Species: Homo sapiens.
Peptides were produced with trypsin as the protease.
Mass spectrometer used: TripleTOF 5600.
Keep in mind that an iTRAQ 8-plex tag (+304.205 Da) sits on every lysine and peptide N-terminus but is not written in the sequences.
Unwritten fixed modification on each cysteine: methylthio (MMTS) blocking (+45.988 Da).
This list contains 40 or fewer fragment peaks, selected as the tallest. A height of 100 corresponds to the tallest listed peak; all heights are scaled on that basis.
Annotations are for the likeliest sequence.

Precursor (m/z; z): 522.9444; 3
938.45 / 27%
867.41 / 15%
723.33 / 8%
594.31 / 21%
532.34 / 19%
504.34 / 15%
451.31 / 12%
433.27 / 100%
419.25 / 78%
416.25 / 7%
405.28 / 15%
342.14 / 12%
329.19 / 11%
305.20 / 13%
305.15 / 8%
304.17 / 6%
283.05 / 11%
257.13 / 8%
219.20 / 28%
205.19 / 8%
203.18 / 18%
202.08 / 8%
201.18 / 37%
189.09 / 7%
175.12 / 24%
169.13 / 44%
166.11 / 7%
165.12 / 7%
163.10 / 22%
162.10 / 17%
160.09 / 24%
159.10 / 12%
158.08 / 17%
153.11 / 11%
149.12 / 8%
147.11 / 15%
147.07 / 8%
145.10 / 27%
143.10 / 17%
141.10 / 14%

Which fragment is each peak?
175.12 y_1+ +R | 594.31 y_5+ | 723.33 y_6+ +E | 867.41 y_8+ +GS | 938.45 y_9+ +A | 433.27 b_1+ +Q | 405.28 a_1+ | 257.13 internal GAQ

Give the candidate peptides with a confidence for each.
QPVAGSEGAQYR (99%)

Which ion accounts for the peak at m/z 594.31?
m/z 594.31: y_5+, the last 5 residues (GAQYR), charge 1+.

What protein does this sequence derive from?
Testin (TES, Q9UGI8), residues 135 to 146.